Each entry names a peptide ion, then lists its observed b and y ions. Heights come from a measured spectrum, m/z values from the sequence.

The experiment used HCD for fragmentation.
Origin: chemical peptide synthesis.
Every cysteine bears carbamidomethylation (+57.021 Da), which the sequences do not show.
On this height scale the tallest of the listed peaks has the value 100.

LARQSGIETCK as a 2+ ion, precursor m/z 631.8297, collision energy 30
1. 855.468 <100> = b8
2. 307.143 <71> = y2
3. 408.191 <61> = y3
4. 956.516 <59> = b9
5. 726.426 <47> = b7
6. 147.113 <45> = y1
7. 1116.547 <35> = b10
8. 537.234 <23> = y4
9. 469.288 <22> = b4
10. 613.342 <16> = b6
11. 428.238 <14> = b8++
12. 341.230 <12> = b3
13. 478.762 <12> = b9++
14. 539.769 <10> = y9++
15. 794.371 <10> = y7
16. 707.339 <10> = y6
17. 922.430 <10> = y8
18. 575.288 <8> = y10++
19. 556.320 <8> = b5
20. 650.318 <6> = y5
21. 185.128 <6> = b2
22. 558.777 <3> = b10++

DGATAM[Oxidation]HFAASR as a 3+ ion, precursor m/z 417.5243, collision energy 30
1. 551.294 <100> = y5
2. 173.056 <99> = b2
3. 404.225 <75> = y4
4. 344.680 <65> = y6++
5. 688.353 <65> = y6
6. 504.240 <48> = y9++
7. 418.198 <41> = y7++
8. 453.716 <38> = y8++
9. 333.188 <26> = y3
10. 244.093 <17> = b3
11. 175.119 <16> = y1
12. 262.151 <9> = y2
13. 539.759 <8> = y10++
14. 835.388 <7> = y7
15. 568.269 <4> = y11++
16. 345.140 <2> = b4
17. 906.425 <2> = y8
18. 276.150 <2> = y5++

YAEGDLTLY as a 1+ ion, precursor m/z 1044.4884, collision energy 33
1. 536.199 <100> = b5
2. 235.108 <74> = b2
3. 364.150 <41> = b3
4. 750.330 <25> = b7
5. 649.283 <25> = b6
6. 295.165 <18> = y2
7. 421.172 <16> = b4
8. 863.415 <8> = b8
9. 182.081 <6> = y1
10. 396.213 <4> = y3
11. 509.297 <2> = y4

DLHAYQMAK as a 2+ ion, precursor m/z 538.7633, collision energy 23
1. 424.708 <100> = y7++
2. 711.349 <32> = y6
3. 481.250 <24> = y8++
4. 366.177 <23> = b3
5. 640.312 <14> = y5
6. 437.214 <10> = b4
7. 848.408 <10> = y7
8. 930.414 <9> = b8
9. 147.113 <7> = y1
10. 859.377 <7> = b7
11. 728.336 <5> = b6
12. 218.150 <4> = y2
13. 349.190 <3> = y3
14. 600.278 <2> = b5
15. 477.249 <2> = y4
16. 229.118 <2> = b2
17. 364.672 <1> = b6++

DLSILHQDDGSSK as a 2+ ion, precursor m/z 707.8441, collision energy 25
1. 873.370 <100> = y8
2. 593.789 <94> = y11++
3. 986.454 <64> = y9
4. 650.331 <64> = y12++
5. 736.311 <44> = y7
6. 316.150 <39> = b3
7. 378.198 <37> = y4
8. 493.225 <32> = y5
9. 550.273 <30> = y10++
10. 429.234 <29> = b4
11. 1037.490 <27> = b9
12. 679.377 <27> = b6
13. 493.731 <26> = y9++
14. 229.118 <23> = b2
15. 234.145 <22> = y2
16. 437.188 <21> = y8++
17. 147.113 <21> = y1
18. 807.436 <19> = b7
19. 922.463 <18> = b8
20. 608.252 <18> = y6
21. 542.318 <17> = b5
22. 1186.570 <15> = y11
23. 1099.538 <11> = y10
24. 1181.543 <7> = b11
25. 1268.575 <6> = b12
26. 321.177 <4> = y3

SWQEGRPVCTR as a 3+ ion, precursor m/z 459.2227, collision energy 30
1. 551.775 <100> = y9++
2. 487.745 <24> = y8++
3. 423.224 <20> = y7++
4. 421.201 <13> = b7++
5. 274.119 <10> = b2
6. 632.318 <10> = y5
7. 436.197 <7> = y3
8. 644.814 <6> = y10++
9. 175.119 <6> = y1
10. 316.663 <2> = y5++

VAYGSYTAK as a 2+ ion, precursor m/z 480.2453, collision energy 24
1. 789.378 <100> = y7
2. 171.113 <42> = b2
3. 626.314 <32> = y6
4. 860.415 <32> = y8
5. 395.193 <24> = y7++
6. 569.293 <5> = y5
7. 334.176 <3> = b3
8. 430.711 <2> = y8++
9. 319.198 <2> = y3
10. 482.261 <1> = y4
11. 147.113 <1> = y1
12. 218.150 <1> = y2
13. 391.198 <1> = b4
14. 742.341 <1> = b7

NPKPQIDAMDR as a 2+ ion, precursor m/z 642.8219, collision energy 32
1. 945.446 <100> = y8
2. 537.274 <27> = y9++
3. 175.119 <12> = y1
4. 473.227 <11> = y8++
5. 492.223 <11> = y4
6. 585.800 <8> = y10++
7. 340.198 <6> = b3
8. 1073.541 <6> = y9
9. 212.103 <5> = b2
10. 848.393 <4> = y7
11. 720.334 <4> = y6
12. 607.250 <3> = y5
13. 793.420 <2> = b7
14. 1110.525 <1> = b10
15. 290.146 <1> = y2

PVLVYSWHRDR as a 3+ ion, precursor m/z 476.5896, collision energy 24
1. 616.320 <100> = y9++
2. 665.854 <26> = y10++
3. 559.778 <17> = y8++
4. 197.128 <15> = b2
5. 510.244 <9> = y7++
6. 175.119 <4> = y1
7. 310.213 <4> = b3
8. 627.325 <1> = b10++
9. 409.281 <1> = b4
10. 428.712 <1> = y6++
11. 290.146 <1> = y2
12. 385.196 <1> = y5++
13. 583.306 <1> = y4
14. 292.157 <1> = y4++
15. 446.247 <1> = y3

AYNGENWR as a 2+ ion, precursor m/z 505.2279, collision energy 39
1. 775.348 <100> = y6
2. 661.305 <55> = y5
3. 175.119 <36> = y1
4. 475.241 <35> = y3
5. 235.108 <15> = b2
6. 361.198 <14> = y2
7. 604.284 <9> = y4
8. 938.411 <4> = y7

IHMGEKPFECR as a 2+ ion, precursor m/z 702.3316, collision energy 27
1. 645.790 <100> = y10++
2. 1153.513 <84> = y9
3. 251.150 <73> = b2
4. 1022.472 <58> = y8
5. 708.313 <51> = y5
6. 577.260 <43> = y9++
7. 382.191 <33> = b3
8. 335.150 <23> = y2
9. 836.408 <22> = y6
10. 175.119 <16> = y1
11. 568.255 <13> = b5
12. 965.451 <9> = y7
13. 511.740 <5> = y8++

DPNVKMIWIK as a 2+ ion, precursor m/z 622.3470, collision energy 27
1. 564.834 <100> = y9++
2. 818.496 <10> = y6
3. 147.113 <7> = y1
4. 516.307 <7> = y8++
5. 984.497 <5> = b8
6. 690.401 <4> = y5
7. 327.130 <4> = b3
8. 426.198 <4> = b4
9. 917.564 <4> = y7
10. 260.197 <4> = y2
11. 1097.581 <4> = b9
12. 446.276 <3> = y3
13. 798.418 <3> = b7
14. 1031.607 <2> = y8
15. 492.752 <2> = b8++
16. 213.087 <1> = b2
17. 685.334 <1> = b6
18. 549.294 <1> = b9++
19. 459.286 <1> = y7++
20. 554.293 <1> = b5

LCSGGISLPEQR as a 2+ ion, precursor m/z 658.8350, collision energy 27
1. 1043.548 <100> = y10
2. 529.273 <76> = y4
3. 729.389 <71> = y6
4. 274.122 <45> = b2
5. 956.516 <28> = y9
6. 642.357 <17> = y5
7. 899.495 <13> = y8
8. 602.293 <12> = y11++
9. 475.197 <11> = b5
10. 842.473 <10> = y7
11. 303.178 <9> = y2
12. 588.281 <8> = b6
13. 361.154 <7> = b3
14. 675.313 <7> = b7
15. 788.397 <5> = b8
16. 175.119 <4> = y1
17. 1203.579 <3> = y11
18. 418.175 <2> = b4
19. 432.220 <2> = y3
20. 522.278 <1> = y10++
21. 421.740 <1> = y7++